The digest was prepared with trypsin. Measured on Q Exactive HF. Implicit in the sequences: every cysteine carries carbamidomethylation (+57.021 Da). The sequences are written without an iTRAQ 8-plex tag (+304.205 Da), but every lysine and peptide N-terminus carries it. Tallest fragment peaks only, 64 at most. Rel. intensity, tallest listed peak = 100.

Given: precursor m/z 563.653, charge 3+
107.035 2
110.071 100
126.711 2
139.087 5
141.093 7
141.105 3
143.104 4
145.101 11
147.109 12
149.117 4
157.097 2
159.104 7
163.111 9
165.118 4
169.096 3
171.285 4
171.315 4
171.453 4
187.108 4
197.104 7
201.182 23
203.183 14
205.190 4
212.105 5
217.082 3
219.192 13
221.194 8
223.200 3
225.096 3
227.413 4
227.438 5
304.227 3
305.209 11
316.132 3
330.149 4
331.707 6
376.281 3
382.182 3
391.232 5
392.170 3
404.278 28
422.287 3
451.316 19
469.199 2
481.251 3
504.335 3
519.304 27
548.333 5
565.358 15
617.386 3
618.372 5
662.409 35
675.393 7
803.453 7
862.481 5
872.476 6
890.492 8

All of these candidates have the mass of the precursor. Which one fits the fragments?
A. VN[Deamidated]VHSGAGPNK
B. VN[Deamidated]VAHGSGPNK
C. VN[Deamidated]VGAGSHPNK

C, peptide VN[Deamidated]VGAGSHPNK. b and y ions matched to peaks: 7 for A, 7 for B and 9 for C.

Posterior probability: 99%
Matched peaks: 451.32 y1 | 565.36 y2 | 662.41 y3 | 331.71 y3^2 | 404.28 b1 | 519.30 b2 | 618.37 b3 | 675.39 b4 | 803.45 b6 | 548.33 y2-NH3 | 872.48 b7-H2O | 376.28 a1 | 157.10 internal VG | 197.10 internal SH-CO | 225.10 internal SH | 110.07 immonium H | 305.21 cleaved tag